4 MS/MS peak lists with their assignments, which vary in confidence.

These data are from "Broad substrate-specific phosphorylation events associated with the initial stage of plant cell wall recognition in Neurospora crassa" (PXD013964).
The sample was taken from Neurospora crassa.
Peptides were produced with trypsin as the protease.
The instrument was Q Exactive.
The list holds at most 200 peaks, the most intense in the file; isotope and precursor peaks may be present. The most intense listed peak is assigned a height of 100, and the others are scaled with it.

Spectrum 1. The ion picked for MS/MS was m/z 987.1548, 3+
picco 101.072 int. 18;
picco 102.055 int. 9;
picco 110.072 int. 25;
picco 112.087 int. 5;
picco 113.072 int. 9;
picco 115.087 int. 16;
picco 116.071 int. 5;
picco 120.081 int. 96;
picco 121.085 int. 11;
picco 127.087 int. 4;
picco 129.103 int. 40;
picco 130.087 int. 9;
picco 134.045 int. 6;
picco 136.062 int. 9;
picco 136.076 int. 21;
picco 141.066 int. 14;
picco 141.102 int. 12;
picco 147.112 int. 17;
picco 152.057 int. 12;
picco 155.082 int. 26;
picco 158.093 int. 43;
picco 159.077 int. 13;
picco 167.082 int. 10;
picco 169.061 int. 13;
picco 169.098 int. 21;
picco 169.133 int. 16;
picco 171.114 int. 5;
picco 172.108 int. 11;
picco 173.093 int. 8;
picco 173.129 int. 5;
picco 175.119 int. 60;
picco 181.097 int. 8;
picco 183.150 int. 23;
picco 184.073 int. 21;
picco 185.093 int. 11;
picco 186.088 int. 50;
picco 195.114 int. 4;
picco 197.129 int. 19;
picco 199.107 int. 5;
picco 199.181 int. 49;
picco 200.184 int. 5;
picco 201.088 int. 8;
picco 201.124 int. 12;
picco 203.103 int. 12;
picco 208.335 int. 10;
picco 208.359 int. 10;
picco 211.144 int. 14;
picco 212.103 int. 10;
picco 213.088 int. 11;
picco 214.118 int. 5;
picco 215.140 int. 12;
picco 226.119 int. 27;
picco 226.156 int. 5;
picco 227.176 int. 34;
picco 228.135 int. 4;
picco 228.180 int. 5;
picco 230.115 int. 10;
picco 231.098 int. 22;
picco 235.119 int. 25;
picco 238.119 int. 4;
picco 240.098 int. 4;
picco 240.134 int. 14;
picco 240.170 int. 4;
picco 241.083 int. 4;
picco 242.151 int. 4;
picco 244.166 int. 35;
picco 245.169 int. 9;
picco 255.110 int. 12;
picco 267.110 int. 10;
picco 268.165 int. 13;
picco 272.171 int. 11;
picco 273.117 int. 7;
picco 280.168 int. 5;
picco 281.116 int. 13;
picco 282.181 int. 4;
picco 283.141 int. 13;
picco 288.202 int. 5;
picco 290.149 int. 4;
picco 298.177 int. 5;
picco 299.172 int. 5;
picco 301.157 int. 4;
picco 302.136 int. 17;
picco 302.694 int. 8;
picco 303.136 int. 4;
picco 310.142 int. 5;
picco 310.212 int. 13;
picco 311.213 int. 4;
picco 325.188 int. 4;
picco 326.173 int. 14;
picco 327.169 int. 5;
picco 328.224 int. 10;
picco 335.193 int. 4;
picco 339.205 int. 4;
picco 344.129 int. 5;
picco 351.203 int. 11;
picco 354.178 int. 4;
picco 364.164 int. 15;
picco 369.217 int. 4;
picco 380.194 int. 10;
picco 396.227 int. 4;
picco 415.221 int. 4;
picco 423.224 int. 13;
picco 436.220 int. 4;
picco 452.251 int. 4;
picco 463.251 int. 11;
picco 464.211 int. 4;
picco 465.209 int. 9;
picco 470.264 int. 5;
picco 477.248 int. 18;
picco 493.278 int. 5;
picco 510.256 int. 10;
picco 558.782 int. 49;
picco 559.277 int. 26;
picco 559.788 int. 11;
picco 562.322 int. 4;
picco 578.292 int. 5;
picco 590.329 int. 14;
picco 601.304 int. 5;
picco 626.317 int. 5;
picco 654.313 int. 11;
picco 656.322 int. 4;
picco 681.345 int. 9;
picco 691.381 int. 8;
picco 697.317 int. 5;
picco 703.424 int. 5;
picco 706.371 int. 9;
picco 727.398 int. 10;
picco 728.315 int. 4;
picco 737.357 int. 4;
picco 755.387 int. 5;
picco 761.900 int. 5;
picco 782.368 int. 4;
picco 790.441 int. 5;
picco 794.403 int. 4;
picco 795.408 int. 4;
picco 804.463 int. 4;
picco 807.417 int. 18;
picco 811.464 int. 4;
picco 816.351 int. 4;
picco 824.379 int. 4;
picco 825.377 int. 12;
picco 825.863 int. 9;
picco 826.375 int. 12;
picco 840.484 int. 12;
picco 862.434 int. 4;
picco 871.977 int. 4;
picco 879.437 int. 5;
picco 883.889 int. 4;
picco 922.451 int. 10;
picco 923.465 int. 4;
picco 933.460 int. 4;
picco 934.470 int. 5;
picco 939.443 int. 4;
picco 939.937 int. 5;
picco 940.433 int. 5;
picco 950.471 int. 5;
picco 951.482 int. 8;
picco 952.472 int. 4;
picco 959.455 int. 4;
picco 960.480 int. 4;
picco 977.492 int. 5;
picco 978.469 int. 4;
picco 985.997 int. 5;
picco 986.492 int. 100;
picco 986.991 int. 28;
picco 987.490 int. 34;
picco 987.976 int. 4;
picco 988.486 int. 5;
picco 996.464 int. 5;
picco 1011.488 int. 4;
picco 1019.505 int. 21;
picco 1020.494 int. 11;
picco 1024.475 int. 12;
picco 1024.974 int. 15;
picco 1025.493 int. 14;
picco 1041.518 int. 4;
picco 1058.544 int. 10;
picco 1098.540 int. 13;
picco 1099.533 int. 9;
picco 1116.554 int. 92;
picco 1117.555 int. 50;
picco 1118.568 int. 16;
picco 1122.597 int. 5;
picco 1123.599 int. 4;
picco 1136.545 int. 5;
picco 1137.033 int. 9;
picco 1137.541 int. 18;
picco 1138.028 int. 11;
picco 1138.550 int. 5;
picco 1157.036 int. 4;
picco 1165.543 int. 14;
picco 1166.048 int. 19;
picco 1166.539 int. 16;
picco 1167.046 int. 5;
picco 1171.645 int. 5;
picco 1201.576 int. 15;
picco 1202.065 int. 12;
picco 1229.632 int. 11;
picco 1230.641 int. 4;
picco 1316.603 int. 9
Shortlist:
  NASGSLSELVT(ph)PHEILLPPDTSGVQSTK at M+2 0.35
  NASGS(ph)LSELVTPHEILLPPDTSGVQSTK at M+2 0.35
  NASGSLS(ph)ELVTPHEILLPPDTSGVQSTK at M+2 0.20
The peaks do not settle the modification site.
Observed mass: 2958.443 Da (M+2 peak)
Annotated peaks (top candidate): [(986.49, "precursor+++"), (1116.55, "y11+"), (186.09, "b2+"), (1117.56, "y11+ isotope"), (558.78, "y11++"), (158.09, "a2+"), (129.10, "y1-H2O+"), (110.07, "immonium H"), (1019.51, "y10+"), (477.25, "int. PHEI"), (101.07, "immonium Q"), (807.42, "y8+"), (147.11, "y1+"), (1118.57, "y11+ 2nd isotope"), (364.16, "int. PHE"), (590.33, "int. PHEIL"), (1098.54, "y11-H2O+"), (423.22, "int. LPPD"), (169.06, "b2-NH3+"), (255.11, "b3-H2O+"), (1229.63, "y12+"), (463.25, "y4+"), (510.26, "y10++"), (380.19, "int. HEI"), (922.45, "y9+"), (130.09, "y1-NH3+"), (706.37, "y7+"), (102.06, "immonium E"), (273.12, "b3+"), (116.07, "y2-NH3++"), (310.14, "int. PPD"), (493.28, "int. HEIL"), (562.32, "y5+"), (1041.52, "b11-H3PO4+"), (335.19, "y3+"), (1230.64, "y12+ isotope"), (728.32, "b8-H2O+")]

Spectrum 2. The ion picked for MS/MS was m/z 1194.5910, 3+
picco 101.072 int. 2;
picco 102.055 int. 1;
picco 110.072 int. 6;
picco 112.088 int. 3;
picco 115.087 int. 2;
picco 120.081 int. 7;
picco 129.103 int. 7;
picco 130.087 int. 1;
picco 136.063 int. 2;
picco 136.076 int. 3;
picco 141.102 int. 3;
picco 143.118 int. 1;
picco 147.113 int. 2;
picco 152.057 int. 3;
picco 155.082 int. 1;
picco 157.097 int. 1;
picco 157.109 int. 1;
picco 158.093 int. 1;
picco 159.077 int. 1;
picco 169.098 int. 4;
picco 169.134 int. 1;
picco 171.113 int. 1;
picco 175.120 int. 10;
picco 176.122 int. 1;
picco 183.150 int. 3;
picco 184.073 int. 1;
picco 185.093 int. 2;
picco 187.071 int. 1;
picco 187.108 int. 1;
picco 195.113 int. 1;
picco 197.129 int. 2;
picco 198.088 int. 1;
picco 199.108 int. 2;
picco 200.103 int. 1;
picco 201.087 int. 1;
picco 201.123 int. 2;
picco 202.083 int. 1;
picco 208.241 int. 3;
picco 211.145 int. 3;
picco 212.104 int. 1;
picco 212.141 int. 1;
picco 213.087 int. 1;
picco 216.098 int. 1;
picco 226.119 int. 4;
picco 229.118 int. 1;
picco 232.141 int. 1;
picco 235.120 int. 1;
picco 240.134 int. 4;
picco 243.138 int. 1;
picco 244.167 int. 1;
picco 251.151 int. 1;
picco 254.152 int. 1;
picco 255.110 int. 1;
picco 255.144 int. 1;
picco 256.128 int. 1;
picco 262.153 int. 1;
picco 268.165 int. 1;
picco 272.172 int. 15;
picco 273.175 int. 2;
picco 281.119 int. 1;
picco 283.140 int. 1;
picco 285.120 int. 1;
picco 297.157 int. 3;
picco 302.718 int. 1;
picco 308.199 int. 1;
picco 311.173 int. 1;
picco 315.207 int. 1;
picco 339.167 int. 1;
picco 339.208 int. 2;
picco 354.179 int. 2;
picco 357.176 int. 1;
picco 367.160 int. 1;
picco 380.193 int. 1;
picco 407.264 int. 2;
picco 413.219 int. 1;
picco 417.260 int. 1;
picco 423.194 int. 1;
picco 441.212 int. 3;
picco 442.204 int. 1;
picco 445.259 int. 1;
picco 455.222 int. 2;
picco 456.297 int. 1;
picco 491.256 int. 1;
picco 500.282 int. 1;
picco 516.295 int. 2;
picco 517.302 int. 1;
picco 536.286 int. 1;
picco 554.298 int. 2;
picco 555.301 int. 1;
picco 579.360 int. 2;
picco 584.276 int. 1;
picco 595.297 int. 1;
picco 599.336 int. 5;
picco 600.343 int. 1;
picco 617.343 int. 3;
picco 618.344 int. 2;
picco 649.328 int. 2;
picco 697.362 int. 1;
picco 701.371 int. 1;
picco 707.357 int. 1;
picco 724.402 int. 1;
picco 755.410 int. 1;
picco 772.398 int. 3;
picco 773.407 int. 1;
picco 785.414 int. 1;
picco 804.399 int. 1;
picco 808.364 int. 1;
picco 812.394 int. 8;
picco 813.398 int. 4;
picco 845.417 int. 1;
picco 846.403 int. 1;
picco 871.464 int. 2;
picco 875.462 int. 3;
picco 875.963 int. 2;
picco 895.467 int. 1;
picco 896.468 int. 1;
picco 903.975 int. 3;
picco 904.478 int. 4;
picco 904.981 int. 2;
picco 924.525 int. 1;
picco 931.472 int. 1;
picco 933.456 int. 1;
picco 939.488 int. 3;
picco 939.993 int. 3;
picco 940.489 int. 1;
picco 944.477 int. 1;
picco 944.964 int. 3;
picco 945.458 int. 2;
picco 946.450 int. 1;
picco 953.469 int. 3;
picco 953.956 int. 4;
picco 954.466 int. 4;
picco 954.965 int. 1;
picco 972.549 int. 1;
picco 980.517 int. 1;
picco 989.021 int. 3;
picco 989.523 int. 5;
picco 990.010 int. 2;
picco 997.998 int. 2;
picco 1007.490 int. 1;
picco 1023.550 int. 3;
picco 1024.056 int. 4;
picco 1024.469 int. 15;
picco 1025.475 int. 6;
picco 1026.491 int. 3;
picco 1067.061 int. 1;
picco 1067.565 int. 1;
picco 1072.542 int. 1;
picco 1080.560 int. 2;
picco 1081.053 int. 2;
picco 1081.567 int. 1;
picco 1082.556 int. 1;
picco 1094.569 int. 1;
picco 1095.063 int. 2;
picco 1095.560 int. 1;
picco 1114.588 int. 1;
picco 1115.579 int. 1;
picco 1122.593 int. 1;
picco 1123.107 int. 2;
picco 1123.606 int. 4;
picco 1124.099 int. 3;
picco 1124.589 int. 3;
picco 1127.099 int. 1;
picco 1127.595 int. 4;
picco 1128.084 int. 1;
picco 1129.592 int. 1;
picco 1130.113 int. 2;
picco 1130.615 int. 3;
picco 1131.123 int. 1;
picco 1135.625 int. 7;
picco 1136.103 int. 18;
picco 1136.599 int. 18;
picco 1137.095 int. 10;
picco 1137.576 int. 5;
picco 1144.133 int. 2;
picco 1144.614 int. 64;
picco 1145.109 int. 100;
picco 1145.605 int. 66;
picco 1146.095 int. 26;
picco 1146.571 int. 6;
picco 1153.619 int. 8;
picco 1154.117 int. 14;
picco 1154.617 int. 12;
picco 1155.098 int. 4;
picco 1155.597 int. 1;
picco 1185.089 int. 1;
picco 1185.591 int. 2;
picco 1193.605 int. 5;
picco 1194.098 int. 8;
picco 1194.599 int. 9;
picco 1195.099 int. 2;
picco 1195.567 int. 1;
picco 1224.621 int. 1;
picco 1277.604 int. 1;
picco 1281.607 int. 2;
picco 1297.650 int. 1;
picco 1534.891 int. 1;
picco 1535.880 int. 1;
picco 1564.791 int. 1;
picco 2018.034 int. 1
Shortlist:
  VGSAGSIFAVPPHLAT(ph)PPIVGSYGSIPDYGTTQSR at M+2 0.35
  VGS(ph)AGSIFAVPPHLATPPIVGSYGSIPDYGTTQSR at M+2 0.10
  VGSAGS(ph)IFAVPPHLATPPIVGSYGSIPDYGTTQSR at M+2 0.05
The peaks do not settle the modification site.
Observed mass: 3580.751 Da (M+2 peak)
Annotated peaks (top candidate): [(1024.47, "y9+"), (175.12, "y1+"), (812.39, "y7+"), (120.08, "immonium F"), (129.10, "a2+"), (1025.48, "y9+ isotope"), (110.07, "immonium H"), (813.40, "y7+ isotope"), (226.12, "b3-H2O+"), (441.21, "b6-H2O+"), (297.16, "b4-H2O+"), (112.09, "immonium R-NH3"), (772.40, "b9-H2O+"), (136.08, "immonium Y"), (649.33, "y6+"), (101.07, "immonium Q"), (554.30, "b7-H2O+"), (871.46, "b10-H2O+"), (1281.61, "y12+"), (998.00, "y19++"), (354.18, "b5-H2O+"), (491.26, "y4+"), (158.09, "y1-NH3+"), (157.10, "b2+"), (157.11, "y1-H2O+"), (1129.59, "b24-H3PO4++"), (555.30, "b7-H2O+ isotope"), (262.15, "y2+"), (773.41, "b9-H2O+ isotope"), (701.37, "b8-H2O+"), (176.12, "y1+ isotope")]

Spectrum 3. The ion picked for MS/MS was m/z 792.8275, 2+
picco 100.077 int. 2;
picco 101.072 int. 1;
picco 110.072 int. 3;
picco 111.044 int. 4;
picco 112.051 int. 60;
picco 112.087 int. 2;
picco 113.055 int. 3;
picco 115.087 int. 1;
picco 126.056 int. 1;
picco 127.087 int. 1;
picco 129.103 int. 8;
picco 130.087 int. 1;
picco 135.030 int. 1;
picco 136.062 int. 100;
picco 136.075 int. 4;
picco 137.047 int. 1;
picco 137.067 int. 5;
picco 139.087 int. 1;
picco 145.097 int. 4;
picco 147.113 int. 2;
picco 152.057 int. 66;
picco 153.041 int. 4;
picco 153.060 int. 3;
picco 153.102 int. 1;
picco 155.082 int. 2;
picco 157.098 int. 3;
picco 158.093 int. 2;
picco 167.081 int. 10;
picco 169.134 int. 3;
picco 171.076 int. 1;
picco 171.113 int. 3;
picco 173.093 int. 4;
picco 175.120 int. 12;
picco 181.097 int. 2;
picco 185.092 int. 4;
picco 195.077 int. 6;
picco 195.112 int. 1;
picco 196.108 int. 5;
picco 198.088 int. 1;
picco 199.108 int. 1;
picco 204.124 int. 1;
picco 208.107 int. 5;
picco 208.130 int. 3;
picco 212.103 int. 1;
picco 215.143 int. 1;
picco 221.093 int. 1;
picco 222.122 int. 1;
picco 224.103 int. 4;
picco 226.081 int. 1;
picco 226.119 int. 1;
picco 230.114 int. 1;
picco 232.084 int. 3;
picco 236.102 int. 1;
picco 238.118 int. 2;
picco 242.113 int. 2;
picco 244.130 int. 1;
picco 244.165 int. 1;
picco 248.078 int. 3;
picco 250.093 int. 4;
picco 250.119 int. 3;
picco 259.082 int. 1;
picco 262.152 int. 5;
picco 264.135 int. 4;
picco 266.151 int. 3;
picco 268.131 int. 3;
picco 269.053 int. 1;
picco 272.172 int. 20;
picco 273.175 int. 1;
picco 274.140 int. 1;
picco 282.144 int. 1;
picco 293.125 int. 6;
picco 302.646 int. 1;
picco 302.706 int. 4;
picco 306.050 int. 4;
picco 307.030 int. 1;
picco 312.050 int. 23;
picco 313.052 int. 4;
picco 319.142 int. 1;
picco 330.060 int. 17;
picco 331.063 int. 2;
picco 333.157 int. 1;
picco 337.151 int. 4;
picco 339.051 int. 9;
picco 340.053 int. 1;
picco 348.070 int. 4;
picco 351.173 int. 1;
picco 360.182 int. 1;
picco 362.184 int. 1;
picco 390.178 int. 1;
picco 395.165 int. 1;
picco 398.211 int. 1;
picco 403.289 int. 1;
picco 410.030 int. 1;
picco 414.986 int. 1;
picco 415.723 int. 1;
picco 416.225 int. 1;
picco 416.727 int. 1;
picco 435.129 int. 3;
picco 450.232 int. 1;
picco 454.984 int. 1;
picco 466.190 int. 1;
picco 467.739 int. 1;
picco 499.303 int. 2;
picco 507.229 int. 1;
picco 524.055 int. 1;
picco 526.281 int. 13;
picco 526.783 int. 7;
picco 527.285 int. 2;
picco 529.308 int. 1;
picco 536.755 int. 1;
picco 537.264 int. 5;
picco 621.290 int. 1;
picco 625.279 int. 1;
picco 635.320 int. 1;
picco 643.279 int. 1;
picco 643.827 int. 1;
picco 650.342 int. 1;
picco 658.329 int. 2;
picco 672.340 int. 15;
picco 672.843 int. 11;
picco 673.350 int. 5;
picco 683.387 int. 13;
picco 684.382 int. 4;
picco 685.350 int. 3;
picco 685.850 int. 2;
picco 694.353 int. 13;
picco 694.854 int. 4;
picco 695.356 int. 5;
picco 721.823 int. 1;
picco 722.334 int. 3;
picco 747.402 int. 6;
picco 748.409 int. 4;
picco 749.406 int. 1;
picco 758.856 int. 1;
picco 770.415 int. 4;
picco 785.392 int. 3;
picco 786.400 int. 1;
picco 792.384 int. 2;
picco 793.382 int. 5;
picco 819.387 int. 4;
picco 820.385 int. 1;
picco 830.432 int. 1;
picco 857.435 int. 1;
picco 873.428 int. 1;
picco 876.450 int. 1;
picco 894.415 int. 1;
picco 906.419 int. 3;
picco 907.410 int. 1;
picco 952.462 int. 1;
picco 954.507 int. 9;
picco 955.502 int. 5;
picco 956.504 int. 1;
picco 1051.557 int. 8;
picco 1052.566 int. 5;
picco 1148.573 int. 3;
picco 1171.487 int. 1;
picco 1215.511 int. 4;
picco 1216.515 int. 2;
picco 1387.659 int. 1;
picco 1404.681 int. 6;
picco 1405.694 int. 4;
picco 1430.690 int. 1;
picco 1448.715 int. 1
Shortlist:
  TS(ph)PS(ph)PPSSPGPAVSR at M+1 0.75
  T(ph)SPS(ph)PPSSPGPAVSR at M+1 0.15
The peaks do not settle the modification site.
Observed mass: 1583.640 Da (M+1 peak)
Annotated peaks (top candidate): [(683.39, "y7+"), (526.28, "y11++"), (175.12, "y1+"), (954.51, "y10+"), (1051.56, "y11+"), (526.78, "y11++ isotope"), (955.50, "y10+ isotope"), (262.15, "y2+"), (1052.57, "y11+ isotope"), (770.42, "y8+"), (435.13, "b4-H3PO4+"), (268.13, "b3-H3PO4+"), (527.29, "y11++ 2nd isotope"), (158.09, "y1-NH3+"), (112.09, "immonium R-NH3"), (269.05, "b2+"), (171.08, "b2-H3PO4+"), (529.31, "y5+"), (956.50, "y10+ 2nd isotope")]

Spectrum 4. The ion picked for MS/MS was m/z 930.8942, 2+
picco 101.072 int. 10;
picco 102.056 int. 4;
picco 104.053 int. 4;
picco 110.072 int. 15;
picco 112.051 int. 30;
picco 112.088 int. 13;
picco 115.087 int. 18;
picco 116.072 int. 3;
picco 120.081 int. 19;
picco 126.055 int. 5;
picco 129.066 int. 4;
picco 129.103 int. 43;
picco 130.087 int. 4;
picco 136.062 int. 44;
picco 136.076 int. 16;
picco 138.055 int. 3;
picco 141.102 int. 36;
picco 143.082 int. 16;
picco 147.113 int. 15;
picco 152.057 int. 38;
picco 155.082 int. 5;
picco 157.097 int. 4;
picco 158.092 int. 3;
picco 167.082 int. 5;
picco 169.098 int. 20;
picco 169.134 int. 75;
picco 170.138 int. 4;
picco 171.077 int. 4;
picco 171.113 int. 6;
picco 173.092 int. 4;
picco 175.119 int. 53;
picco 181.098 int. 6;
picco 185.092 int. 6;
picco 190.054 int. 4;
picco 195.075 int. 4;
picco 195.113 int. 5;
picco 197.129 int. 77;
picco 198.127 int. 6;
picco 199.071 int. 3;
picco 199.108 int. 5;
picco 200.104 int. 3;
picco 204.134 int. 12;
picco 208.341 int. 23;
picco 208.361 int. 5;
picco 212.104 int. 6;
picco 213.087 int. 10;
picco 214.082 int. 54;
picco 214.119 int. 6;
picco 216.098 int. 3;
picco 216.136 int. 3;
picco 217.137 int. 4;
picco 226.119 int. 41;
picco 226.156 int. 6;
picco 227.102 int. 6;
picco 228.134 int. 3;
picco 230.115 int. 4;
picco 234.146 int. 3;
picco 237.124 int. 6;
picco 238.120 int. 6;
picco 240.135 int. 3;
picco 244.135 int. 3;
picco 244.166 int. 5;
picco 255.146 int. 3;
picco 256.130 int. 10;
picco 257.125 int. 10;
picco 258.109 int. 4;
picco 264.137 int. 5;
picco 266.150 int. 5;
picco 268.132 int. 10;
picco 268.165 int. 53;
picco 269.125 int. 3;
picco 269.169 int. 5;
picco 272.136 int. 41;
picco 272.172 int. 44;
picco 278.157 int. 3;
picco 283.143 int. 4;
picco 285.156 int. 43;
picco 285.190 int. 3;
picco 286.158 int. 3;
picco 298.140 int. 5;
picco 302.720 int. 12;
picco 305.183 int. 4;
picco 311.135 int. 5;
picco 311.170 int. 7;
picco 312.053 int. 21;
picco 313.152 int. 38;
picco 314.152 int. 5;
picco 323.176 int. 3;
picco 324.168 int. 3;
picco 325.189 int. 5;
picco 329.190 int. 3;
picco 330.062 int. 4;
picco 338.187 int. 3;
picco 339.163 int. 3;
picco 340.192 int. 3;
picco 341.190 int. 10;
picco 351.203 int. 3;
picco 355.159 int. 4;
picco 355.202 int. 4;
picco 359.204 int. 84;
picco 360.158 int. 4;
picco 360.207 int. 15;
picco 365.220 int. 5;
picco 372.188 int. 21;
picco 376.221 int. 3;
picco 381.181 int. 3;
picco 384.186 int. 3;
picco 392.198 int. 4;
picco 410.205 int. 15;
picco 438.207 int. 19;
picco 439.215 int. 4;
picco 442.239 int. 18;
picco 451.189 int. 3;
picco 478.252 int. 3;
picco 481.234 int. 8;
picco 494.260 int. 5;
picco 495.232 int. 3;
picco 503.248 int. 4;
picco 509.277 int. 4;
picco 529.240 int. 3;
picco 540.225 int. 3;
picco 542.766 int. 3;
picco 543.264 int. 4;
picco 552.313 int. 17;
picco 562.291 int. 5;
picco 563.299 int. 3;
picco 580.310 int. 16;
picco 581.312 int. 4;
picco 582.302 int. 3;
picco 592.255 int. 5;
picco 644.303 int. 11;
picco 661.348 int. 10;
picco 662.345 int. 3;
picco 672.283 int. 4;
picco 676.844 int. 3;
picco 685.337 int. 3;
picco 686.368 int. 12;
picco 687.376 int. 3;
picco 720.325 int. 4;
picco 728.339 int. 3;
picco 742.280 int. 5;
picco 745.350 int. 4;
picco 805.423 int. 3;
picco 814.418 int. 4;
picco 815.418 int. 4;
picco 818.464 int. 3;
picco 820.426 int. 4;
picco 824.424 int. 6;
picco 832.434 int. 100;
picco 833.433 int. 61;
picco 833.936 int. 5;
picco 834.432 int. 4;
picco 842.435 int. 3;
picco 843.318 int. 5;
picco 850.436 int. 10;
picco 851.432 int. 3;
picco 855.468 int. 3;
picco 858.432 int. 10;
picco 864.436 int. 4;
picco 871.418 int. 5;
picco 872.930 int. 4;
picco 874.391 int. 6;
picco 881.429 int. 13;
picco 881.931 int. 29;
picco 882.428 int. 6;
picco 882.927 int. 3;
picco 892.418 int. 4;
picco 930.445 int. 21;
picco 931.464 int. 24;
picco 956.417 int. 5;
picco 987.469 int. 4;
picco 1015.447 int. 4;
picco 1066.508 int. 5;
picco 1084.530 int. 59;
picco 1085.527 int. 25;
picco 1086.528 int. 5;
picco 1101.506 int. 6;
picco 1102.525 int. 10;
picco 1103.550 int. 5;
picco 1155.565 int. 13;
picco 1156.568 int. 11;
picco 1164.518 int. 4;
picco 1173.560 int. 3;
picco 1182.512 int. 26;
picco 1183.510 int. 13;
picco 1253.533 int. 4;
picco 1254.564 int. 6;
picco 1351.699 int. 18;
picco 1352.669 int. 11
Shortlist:
  SGS(ph)VPVAPELTSDT(ph)PSR at M+1 0.60
  S(ph)GSVPVAPELTSDT(ph)PSR at M+1 0.30
The peaks do not settle the modification site.
Observed mass: 1859.774 Da (M+1 peak)
Annotated peaks (top candidate): [(359.20, "y3+"), (1084.53, "y10-H3PO4+"), (214.08, "b3-H3PO4+"), (175.12, "y1+"), (268.17, "int. PVA"), (313.15, "b4-H3PO4+"), (1182.51, "y10+"), (1085.53, "y10-H3PO4+ isotope"), (312.05, "b3+"), (1351.70, "y13-H3PO4+"), (442.24, "y4-H3PO4+"), (580.31, "b7-H3PO4+"), (410.21, "b5-H3PO4+"), (360.21, "y3+ isotope"), (1183.51, "y10+ isotope"), (112.09, "immonium R-NH3"), (1155.57, "y11-H3PO4+"), (644.30, "y6-H3PO4+"), (1156.57, "y11-H3PO4+ isotope"), (858.43, "y8-H3PO4+"), (341.19, "y3-H2O+"), (298.14, "int. APE"), (494.26, "int. PVAPE"), (269.17, "int. PVA isotope"), (1086.53, "y10-H3PO4+ 2nd isotope"), (365.22, "int. PVAP"), (843.32, "y7+"), (314.15, "b4-H3PO4+ isotope"), (742.28, "y6+"), (956.42, "y8+"), (1253.53, "y11+"), (102.06, "immonium E"), (509.28, "b6-H3PO4+"), (581.31, "b7-H3PO4+ isotope"), (745.35, "y7-H3PO4+"), (987.47, "y9-H3PO4+"), (543.26, "y10-H3PO4++ isotope"), (540.23, "y4+"), (542.77, "y10-H3PO4++"), (158.09, "y1-NH3+")]